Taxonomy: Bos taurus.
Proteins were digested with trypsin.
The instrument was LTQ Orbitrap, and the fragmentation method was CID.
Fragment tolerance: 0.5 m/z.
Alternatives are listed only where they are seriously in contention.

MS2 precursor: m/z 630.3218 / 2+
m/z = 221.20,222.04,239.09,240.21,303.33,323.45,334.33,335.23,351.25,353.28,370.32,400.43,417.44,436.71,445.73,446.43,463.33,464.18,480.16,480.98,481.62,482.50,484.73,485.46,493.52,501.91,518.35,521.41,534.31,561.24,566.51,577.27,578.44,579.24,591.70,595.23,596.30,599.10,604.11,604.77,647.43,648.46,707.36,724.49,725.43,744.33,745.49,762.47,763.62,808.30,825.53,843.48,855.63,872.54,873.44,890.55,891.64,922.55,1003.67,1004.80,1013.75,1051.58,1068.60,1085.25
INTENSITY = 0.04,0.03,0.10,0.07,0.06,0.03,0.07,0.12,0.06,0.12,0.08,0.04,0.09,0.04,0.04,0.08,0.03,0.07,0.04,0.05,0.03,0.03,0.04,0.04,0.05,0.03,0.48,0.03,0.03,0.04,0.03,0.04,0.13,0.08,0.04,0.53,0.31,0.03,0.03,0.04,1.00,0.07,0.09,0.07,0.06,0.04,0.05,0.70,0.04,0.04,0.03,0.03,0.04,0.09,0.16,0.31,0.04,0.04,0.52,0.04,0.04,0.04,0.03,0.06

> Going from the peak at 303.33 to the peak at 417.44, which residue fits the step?
The peaks are 114.11 apart, matching asparagine (N) with residue mass 114.04.

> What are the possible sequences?
QKLQDETNQR
Estimated confidence: near certain
Lower-ranked matches: nothing close

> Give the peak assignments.
y2 +QR at 303.33 | y3 +N at 417.44 | y4 +T at 518.35 | y5 +E at 647.43 | y6 +D at 762.47 | y7 +Q at 890.55 | y8 +L at 1003.67 | b3 +QKL at 370.32 | b7 at 843.48 | y6-NH3 at 745.49 | y7-H2O at 872.54 | y7-NH3 at 873.44 | b3-NH3 at 353.28 | b6-H2O at 724.49 | b7-H2O at 825.53 | b9-NH3 at 1068.60 | y5 13C at 648.46 | y6 13C at 763.62 | y7 13C at 891.64 | y8 13C at 1004.80

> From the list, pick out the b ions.
b3 and b7.

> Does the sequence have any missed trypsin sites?
1 altogether: after K2.